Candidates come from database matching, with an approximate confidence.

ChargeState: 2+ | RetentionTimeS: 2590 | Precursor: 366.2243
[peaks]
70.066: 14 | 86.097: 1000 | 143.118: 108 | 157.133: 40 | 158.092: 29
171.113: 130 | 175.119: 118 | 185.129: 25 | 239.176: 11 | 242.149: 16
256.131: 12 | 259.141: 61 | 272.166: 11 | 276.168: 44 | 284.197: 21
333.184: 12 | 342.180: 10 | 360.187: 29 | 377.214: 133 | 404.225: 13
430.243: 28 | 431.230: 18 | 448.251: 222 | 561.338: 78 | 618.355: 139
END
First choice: LGLATTR
Chance of being right: 99%
PTMs: none; Elemental formula: C31H58N10O10; Theoretical neutral mass: 730.4337 Da; Matched intensity: 97%; Bonds covered: 6 of 6; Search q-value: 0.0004; Protein: Small ribosomal subunit protein uS4 (rpsD, Q04MZ3); Precursor neutral mass: 730.434 Da; Residues the ladder does not order: none
Peak annotations:
175.119 y1
276.168 y2
377.214 y3
448.251 y4
561.338 y5
618.355 y6
171.113 b2
284.197 b3
158.092 y1-NH3
259.141 y2-NH3
360.187 y3-NH3
430.243 y4-H2O
431.230 y4-NH3
272.166 y5-H2O++
143.118 a2
157.133 internal LA-CO
185.129 internal LA
242.149 internal GLA
86.097 imm. L/I

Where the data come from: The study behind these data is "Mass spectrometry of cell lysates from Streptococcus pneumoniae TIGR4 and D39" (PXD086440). Species listed for the study: Streptococcus pneumoniae TIGR4 and Streptococcus pneumoniae D39. Digestion of the proteins employed trypsin. Acquisition details: instrument Q Exactive HF, fragmentation HCD.